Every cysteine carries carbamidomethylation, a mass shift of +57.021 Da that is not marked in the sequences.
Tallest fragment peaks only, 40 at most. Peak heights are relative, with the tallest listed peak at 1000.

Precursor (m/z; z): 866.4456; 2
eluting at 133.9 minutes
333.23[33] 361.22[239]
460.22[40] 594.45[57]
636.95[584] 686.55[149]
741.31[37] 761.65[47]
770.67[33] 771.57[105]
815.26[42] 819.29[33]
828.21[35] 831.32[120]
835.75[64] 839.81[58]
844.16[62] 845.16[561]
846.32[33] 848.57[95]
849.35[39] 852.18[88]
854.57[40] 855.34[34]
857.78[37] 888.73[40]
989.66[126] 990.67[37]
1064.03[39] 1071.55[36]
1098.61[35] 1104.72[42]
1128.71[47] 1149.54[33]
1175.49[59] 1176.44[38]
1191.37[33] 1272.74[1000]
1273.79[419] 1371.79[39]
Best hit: (+43.01)-FGLVPADTFFYQKR
Certainty: fairly confident
Runners-up: none
Modified residues: carbamylation on the N-terminus | Chemical formula: C83H118N20O21 | Explained intensity: 65% | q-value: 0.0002 | Organism: Bacillus subtilis
Annotated peaks: 333.23 -> a3 | 361.22 -> b3 | 460.22 -> b4 | 594.45 -> y4 | 636.95 -> y10^2+ | 686.55 -> y11^2+ | 741.31 -> y5 | 771.57 -> y13^2+ | 888.73 -> y6 | 989.66 -> y7 | 990.67 -> y7 M+1 | 1104.72 -> y8 | 1175.49 -> y9 | 1176.44 -> y9 M+1 | 1272.74 -> y10 | 1273.79 -> y10 M+1 | 1371.79 -> y11

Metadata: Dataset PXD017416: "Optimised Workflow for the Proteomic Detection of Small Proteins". The sample originates from Bacillus subtilis subsp. subtilis str. 168. Conditions of this sample: strain: 168 trp+; material: cells; extract: Lys-C digest; method: LTQ Orbitrap Elite, CID. MS/MS fragmentation: CID. Low-resolution MS/MS; allow 0.5 m/z on fragment masses.